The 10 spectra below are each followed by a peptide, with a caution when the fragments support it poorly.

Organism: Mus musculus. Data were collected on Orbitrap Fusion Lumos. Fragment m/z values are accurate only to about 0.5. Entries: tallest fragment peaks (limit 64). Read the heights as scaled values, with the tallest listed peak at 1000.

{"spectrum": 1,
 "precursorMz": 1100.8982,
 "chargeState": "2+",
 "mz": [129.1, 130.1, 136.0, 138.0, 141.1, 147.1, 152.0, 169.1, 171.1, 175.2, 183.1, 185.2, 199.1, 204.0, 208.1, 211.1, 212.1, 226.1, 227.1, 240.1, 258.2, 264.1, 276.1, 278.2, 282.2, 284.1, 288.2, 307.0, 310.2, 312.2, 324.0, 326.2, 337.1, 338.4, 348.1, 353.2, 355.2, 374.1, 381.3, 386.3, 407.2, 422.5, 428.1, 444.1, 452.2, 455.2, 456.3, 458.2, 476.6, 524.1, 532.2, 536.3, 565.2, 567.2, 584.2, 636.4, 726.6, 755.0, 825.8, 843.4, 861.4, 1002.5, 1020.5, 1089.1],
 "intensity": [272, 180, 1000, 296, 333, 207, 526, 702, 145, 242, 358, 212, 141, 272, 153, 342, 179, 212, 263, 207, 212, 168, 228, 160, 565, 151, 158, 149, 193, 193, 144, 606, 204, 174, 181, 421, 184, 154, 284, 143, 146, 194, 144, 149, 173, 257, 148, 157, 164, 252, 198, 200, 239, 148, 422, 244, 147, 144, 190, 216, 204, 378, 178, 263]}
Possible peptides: no reliable match

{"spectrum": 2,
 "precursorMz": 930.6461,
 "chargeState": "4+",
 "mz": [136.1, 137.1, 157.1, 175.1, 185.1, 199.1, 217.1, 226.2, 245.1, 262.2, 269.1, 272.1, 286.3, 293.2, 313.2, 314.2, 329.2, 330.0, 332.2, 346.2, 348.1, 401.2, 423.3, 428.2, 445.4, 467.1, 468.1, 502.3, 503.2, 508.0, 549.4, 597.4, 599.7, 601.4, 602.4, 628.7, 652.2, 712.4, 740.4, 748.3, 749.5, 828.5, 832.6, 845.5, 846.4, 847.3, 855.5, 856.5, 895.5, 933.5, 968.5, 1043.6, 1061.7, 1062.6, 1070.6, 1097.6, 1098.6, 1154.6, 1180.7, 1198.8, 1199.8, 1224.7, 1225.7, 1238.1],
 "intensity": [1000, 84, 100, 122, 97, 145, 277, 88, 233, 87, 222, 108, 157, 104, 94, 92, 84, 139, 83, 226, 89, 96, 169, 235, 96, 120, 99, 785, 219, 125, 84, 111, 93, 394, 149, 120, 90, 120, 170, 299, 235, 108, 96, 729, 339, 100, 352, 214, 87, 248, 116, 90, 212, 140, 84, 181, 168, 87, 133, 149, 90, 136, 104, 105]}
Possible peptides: {"ERPPFIDLETFNAGSDAGS[Phospho]DS[Phospho]EYESPFVGVGNR": 0.50, "ERPPFIDLETFNAGS[Phospho]DAGS[Phospho]DSEYESPFVGVGNR": 0.15, "ERPPFIDLETFNAGS[Phospho]DAGSDS[Phospho]EYESPFVGVGNR": 0.10, "ERPPFIDLETFNAGSDAGSDS[Phospho]EYES[Phospho]PFVGVGNR": 0.05}
These differ only in where the modification sits.
Fragment assignments, assuming the first: imm Y at 136.1 | y1 at 175.1 | b2-NH3 at 269.1 | b2 at 286.3 | y3 at 346.2 | y8++ at 423.3 | b7++ or y4-NH3 at 428.2 | y4 at 445.4 | y5 at 502.3 | y5 isotope at 503.2 | b9++ at 549.4 | y6 at 601.4 | y6 isotope at 602.4 | b6 at 740.4 | y7 at 748.3 | y8-NH3 at 828.5 | y8 at 845.5 | y8 isotope at 846.4 | b7 at 855.5 | b7 isotope at 856.5 | b16++ at 895.5 | b8 at 968.5 | y10 at 1061.7 | y10 isotope at 1062.6 | b9 at 1097.6 | b10-H2O at 1180.7 | b10 at 1198.8 | y11 at 1224.7 | y11 isotope at 1225.7

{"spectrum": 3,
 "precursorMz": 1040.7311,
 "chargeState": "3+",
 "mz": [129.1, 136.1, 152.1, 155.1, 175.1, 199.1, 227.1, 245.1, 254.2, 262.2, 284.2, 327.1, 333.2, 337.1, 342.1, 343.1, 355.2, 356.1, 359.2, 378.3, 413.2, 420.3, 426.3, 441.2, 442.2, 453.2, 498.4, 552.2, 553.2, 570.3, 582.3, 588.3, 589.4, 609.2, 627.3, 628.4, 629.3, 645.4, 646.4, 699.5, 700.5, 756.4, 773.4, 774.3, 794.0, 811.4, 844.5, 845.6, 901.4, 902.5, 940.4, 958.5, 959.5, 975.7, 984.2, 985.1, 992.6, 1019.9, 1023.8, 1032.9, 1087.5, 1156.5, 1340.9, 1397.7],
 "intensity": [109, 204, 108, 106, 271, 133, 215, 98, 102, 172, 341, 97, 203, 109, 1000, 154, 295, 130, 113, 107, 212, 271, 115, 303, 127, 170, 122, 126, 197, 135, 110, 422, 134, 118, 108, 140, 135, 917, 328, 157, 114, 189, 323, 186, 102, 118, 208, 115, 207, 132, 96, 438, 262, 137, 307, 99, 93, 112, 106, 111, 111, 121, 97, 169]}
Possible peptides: no confident match

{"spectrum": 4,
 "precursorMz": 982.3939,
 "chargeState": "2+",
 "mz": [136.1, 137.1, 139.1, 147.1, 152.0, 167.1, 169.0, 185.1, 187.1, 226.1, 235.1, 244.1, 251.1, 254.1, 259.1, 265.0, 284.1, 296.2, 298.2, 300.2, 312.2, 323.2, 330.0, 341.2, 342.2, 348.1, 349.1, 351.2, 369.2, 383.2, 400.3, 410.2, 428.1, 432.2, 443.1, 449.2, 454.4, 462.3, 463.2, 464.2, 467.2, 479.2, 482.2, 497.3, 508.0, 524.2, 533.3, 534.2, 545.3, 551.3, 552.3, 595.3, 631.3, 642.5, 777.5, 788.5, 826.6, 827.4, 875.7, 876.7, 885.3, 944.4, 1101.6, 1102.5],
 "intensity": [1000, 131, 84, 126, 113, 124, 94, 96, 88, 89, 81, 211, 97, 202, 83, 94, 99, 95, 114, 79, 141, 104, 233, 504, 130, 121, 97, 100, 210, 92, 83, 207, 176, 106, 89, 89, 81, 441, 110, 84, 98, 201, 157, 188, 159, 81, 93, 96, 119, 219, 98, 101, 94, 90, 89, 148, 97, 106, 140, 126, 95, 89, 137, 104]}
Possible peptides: {"S[Phospho]PSDLSPES[Phospho]PVLSS[Phospho]PPK": 0.45, "S[Phospho]PSDLS[Phospho]PESPVLSS[Phospho]PPK": 0.25, "S[Phospho]PSDLSPES[Phospho]PVLS[Phospho]SPPK": 0.15, "S[Phospho]PSDLS[Phospho]PESPVLS[Phospho]SPPK": 0.05}
These differ only in where the modification sits.
Fragment assignments, assuming the first: y1 at 147.1 | b2-H3PO4 at 167.1 | y2-H2O at 226.1 | y2 at 244.1 | b3-H3PO4 at 254.1 | b2 at 265.0 | y3-H2O at 323.2 | y3 at 341.2 | b4-H3PO4 at 369.2 | y4-H3PO4 at 410.2 | b4 at 467.2 | b5-H3PO4 at 482.2 | y5-H3PO4 at 497.3 | y4 at 508.0 | y5 at 595.3

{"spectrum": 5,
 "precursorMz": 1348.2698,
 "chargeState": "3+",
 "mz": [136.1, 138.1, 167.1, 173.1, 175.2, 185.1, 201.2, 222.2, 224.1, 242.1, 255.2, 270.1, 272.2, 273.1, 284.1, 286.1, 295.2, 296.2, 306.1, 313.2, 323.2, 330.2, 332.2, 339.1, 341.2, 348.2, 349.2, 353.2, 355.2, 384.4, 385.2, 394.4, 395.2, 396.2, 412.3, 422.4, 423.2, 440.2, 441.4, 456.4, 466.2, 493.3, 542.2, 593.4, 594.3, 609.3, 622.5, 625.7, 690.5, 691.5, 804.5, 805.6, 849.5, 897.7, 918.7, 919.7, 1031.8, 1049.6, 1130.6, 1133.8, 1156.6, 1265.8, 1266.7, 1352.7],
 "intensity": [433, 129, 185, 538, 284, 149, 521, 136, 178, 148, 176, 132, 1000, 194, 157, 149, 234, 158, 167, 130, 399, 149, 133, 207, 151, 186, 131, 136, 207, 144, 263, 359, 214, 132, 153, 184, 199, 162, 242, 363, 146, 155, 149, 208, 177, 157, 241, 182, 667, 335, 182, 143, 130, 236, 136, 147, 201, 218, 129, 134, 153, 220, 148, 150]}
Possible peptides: unassigned

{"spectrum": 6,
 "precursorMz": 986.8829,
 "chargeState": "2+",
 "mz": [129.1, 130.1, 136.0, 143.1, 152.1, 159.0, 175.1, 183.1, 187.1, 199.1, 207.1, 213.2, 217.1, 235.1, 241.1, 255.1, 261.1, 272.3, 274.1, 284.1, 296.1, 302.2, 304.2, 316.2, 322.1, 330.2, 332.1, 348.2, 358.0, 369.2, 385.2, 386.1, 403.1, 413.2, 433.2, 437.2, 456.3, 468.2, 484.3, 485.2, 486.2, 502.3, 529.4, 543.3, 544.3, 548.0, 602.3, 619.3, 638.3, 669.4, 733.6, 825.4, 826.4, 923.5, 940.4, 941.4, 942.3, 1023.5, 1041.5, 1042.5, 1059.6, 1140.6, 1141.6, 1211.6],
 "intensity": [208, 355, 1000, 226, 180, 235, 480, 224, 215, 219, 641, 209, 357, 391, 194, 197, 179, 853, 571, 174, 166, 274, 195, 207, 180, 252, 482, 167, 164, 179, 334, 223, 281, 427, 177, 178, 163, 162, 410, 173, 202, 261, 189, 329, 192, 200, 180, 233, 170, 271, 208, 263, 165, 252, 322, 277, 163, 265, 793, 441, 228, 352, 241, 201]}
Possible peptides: {"SFS[Phospho]EDAVTDSSGS[Phospho]GTLPR": 0.35, "S[Phospho]FSEDAVTDSSGS[Phospho]GTLPR": 0.20, "SFSEDAVT[Phospho]DSSGS[Phospho]GTLPR": 0.10, "SFS[Phospho]EDAVTDS[Phospho]SGSGTLPR": 0.05}
These differ only in where the modification sits.
Fragment assignments, assuming the first: y1 at 175.1 | a2 at 207.1 | b2-H2O at 217.1 | b2 at 235.1 | y2-NH3 at 255.1 | y2 at 272.3 | b3-H3PO4 at 304.2 | y3 at 385.2 | b4-H3PO4 at 433.2 | y4 at 486.2 | y5 at 543.3 | b6-H3PO4 at 619.3 | y7-H3PO4 at 669.4 | y9 at 941.4 | y9 isotope at 942.3 | y11-H3PO4 at 1059.6

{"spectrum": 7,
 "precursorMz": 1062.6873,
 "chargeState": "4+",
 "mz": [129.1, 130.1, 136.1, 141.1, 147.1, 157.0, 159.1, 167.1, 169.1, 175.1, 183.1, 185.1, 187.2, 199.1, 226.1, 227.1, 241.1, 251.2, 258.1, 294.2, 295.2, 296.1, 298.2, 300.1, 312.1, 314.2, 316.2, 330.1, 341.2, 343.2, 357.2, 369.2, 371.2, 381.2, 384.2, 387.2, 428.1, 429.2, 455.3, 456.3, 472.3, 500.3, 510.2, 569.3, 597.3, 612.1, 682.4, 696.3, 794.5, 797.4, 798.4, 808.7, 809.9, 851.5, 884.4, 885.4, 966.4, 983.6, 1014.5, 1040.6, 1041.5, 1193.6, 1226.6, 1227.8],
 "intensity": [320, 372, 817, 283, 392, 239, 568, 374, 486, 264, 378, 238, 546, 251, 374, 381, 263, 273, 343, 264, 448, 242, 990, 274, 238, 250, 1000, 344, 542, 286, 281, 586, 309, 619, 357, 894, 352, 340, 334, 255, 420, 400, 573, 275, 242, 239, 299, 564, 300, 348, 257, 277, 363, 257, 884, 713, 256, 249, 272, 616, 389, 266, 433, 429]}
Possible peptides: unidentified

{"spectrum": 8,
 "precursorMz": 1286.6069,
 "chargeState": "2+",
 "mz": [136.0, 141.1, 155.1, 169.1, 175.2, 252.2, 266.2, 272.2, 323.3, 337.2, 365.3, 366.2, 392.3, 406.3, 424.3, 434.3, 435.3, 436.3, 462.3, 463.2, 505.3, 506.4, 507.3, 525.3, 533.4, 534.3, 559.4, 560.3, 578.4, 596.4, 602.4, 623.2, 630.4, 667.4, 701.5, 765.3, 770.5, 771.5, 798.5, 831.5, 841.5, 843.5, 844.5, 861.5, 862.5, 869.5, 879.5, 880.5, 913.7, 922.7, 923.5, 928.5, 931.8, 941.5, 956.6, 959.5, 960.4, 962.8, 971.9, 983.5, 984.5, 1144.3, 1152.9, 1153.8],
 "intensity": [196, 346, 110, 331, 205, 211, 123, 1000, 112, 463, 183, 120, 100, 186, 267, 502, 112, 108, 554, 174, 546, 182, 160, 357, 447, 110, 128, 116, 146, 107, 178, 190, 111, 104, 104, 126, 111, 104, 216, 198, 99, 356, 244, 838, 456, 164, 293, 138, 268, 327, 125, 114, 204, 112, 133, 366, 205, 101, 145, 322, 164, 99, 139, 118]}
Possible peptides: {"APPGPLPPAASPGPPAAS[Phospho]PPAAPSS[Phospho]PR": 0.85, "APPGPLPPAASPGPPAAS[Phospho]PPAAPS[Phospho]SPR": 0.10}
These differ only in where the modification sits.
Fragment assignments, assuming the first: a2 at 141.1 | b2 at 169.1 | y1 at 175.2 | b3 at 266.2 | y2 at 272.2 | b4 at 323.3 | a5 at 392.3 | a6 at 505.3 | y5-H3PO4 at 525.3 | b6 at 533.4 | b6 isotope at 534.3 | y6-H3PO4 at 596.4 | a7 at 602.4 | y5 at 623.2 | b7 at 630.4 | y7-H3PO4 at 667.4 | y7 at 765.3 | a9 at 770.5 | b9 at 798.5 | a10 at 841.5 | y9-H3PO4 at 861.5 | b10 at 869.5 | a11 at 928.5 | b11 at 956.6 | y9 at 959.5 | y9 isotope at 960.4

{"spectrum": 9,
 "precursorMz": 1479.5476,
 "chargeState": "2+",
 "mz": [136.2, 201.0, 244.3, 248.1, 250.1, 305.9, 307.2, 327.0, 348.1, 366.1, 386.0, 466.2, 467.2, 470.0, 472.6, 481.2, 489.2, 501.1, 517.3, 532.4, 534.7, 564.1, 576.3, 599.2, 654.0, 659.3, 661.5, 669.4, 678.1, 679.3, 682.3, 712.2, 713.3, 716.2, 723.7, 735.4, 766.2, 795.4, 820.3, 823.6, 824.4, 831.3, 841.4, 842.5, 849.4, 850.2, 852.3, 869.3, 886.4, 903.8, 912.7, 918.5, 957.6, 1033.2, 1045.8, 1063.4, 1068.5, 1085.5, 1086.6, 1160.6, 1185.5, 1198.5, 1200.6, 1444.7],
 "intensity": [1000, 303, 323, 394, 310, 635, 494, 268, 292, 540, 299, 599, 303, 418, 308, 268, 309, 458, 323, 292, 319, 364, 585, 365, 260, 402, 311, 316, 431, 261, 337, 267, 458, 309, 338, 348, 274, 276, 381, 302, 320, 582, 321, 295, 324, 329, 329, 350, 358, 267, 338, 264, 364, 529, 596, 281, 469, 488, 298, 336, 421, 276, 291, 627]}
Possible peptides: not identified

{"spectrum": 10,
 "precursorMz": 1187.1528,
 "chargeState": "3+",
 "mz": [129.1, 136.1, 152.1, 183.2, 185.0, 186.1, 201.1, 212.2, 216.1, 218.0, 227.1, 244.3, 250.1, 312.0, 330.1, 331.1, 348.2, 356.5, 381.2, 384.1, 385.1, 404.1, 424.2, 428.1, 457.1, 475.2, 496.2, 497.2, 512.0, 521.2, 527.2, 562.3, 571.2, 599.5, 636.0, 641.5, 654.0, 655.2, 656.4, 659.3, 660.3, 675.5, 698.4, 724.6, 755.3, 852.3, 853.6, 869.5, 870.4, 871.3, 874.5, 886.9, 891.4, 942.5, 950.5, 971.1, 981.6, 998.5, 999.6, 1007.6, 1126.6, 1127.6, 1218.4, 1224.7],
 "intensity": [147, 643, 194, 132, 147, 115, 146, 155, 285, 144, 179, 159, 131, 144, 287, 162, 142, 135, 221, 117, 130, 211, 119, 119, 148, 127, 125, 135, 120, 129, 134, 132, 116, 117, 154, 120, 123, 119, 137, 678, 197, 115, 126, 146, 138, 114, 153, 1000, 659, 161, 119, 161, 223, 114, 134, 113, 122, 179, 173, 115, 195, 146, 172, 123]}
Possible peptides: none found